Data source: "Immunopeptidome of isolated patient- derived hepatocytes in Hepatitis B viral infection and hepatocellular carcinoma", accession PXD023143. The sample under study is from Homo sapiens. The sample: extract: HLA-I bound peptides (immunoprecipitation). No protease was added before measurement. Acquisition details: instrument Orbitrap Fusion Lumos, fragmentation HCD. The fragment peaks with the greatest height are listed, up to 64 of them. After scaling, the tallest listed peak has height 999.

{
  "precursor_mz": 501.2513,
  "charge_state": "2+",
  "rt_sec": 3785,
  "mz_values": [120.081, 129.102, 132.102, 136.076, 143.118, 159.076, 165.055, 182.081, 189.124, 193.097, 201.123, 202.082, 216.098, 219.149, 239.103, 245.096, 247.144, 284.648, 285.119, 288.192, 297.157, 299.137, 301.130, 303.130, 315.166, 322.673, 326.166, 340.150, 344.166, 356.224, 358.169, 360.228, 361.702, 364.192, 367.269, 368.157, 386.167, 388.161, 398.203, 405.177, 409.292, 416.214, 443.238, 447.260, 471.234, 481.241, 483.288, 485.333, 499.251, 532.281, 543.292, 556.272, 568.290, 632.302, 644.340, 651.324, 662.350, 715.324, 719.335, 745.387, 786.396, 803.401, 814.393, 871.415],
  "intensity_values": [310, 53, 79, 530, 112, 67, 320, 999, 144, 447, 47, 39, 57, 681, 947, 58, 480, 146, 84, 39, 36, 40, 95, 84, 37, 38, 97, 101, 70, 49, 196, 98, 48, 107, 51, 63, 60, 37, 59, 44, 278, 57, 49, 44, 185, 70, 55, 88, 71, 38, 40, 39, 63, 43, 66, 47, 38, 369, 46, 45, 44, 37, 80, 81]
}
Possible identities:
1. FVISNTTGY [99%]
Mods: none | Error: +1.5 ppm | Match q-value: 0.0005 | Protein match: Protein farnesyltransferase/geranylgeranyltransferase type-1 subunit alpha (FNTA, P49354) | Location: 242-250 | Organism: Homo sapiens | Precursor neutral mass: 1000.488 Da
Fragment assignments: Imm-F (120.08); Imm-Y (136.08); internal-TG (159.08); y1 (182.08); internal-IS (201.12); internal-SN (202.08); internal-NT (216.10); a2 (219.15); y2 (239.10); b2 (247.14); internal-SNT-H2O (285.12); internal-ISN-H2O (297.16); internal-SNT (303.13); internal-ISN (315.17); y3 (340.15); b3 (360.23); internal-ISNT (416.21); b4 (447.26); b5-H2O (543.29); b6-H2O (644.34); b6 (662.35); b7-H2O (745.39); b8-NH3 (803.40)
Probable co-eluting peptide: YHGIPM[+15.9949]VGI/2 at m/z 501.76, with y1 (132.10); y2 (189.12); y3 (288.19); b2 (301.13); b4 (471.23); y5 (532.28); b5 (568.29); b6 (715.32); b7 (814.39); b8 (871.42)